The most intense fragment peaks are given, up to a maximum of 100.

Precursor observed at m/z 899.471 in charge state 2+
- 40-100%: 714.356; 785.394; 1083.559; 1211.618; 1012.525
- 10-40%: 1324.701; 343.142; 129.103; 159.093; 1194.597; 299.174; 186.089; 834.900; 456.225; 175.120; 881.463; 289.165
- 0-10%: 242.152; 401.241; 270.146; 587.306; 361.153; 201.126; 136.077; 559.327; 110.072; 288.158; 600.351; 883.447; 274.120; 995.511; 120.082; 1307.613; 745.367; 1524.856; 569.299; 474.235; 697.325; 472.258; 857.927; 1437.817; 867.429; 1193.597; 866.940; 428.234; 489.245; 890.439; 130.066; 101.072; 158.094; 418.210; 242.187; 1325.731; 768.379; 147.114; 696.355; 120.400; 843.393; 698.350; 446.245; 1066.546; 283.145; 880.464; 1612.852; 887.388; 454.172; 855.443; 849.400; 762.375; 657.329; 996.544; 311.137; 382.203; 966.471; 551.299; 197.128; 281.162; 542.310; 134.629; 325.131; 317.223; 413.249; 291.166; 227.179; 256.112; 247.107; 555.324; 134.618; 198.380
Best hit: WSSLLQANIAPQAENR (almost certain, 99%)
PTMs: none | Elemental formula: C78H124N24O25 | Calculated monoisotopic mass: 1796.9169 Da | Bond coverage: 12 of 15 | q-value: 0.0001 | Protein: Mitochondrial translation optimization protein 1 (MTO1, P53070) | Taxon: Saccharomyces cerevisiae | Order taken from the database: W1-S2, N8-I9, P11-Q12
Fragment assignments: Imm-Q = 101.072, y1-NH3 = 158.094, Imm-W = 159.093, y1 = 175.120, int. AN = 186.089, int. SL = 201.126, int. LQ = 242.152, b2-H2O = 256.112, int. SSL-H2O = 270.146, b2 = 274.120, int. SSL = 288.158, y2 = 289.165, int. ANI = 299.174, b3-H2O = 343.142, b3 = 361.153, int. SSLL = 401.241, y3 = 418.210, a4 = 446.245, b4-H2O = 456.225, b4 = 474.235, y4 = 489.245, y6-NH3 = 697.325, b6-NH3 = 698.350, y6 = 714.356, y7 = 785.394, y8-H2O = 880.464, y9 = 1012.525, y10 = 1083.559, y11-H2O = 1193.597, y11-NH3 = 1194.597, y11 = 1211.618, y12 = 1324.701

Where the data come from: The sample originates from Saccharomyces cerevisiae. Experimental condition: material: mitochondria; genotype: fmp40 deletion; method: Orbitrap Exploris 480, DDA positive mode. Digested with trypsin. Fragmentation | HCD.